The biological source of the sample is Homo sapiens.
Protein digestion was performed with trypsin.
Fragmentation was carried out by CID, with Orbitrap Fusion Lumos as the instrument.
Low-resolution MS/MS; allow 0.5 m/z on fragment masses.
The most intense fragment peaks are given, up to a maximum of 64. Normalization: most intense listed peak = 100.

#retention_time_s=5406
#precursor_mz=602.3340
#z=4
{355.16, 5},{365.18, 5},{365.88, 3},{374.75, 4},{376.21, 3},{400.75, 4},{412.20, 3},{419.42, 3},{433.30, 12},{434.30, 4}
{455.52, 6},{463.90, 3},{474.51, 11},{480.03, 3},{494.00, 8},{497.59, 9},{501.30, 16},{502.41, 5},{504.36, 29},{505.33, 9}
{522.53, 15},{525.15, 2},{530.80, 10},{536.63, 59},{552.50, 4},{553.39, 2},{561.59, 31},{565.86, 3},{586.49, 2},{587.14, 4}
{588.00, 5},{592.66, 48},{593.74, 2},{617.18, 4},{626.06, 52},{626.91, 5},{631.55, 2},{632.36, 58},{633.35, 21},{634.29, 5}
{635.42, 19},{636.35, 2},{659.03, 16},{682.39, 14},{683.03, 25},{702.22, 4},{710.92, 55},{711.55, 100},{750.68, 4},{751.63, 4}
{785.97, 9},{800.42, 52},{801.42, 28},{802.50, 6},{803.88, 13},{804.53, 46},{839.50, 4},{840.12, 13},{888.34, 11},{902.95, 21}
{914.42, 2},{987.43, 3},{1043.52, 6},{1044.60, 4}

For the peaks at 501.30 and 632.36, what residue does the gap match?
The peaks are 131.06 apart, matching methionine (M) with residue mass 131.04.

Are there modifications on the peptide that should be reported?
Yes, it carries a TMT 6/10/11-plex tag on the N-terminus and a TMT 6/10/11-plex tag on K18.

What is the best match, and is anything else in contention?
[+229.1629]-EAAMPAWGLEQRPHVAGK[+229.1629]
Certainty: high
Close rivals: none close

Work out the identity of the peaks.
376.21	y1
433.30	y2
504.36	y3
497.59	y7 2+
561.59	y8 2+
626.06	y9 2+
682.39	y10 2+
710.92	y11 2+
474.51	y11 3+
803.88	y12 2+
536.63	y12 3+
839.50	y13 2+
888.34	y14 2+
592.66	y14 3+
501.30	b3
632.36	b4
800.42	b6
494.00	b7 2+
1043.52	b8
902.95	b14 2+
412.20	b2-H2O
434.30	y2 M+1
502.41	b3 M+1
505.33	y3 M+1
633.35	b4 M+1
801.42	b6 M+1
1044.60	b8 M+1

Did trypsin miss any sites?
There are none.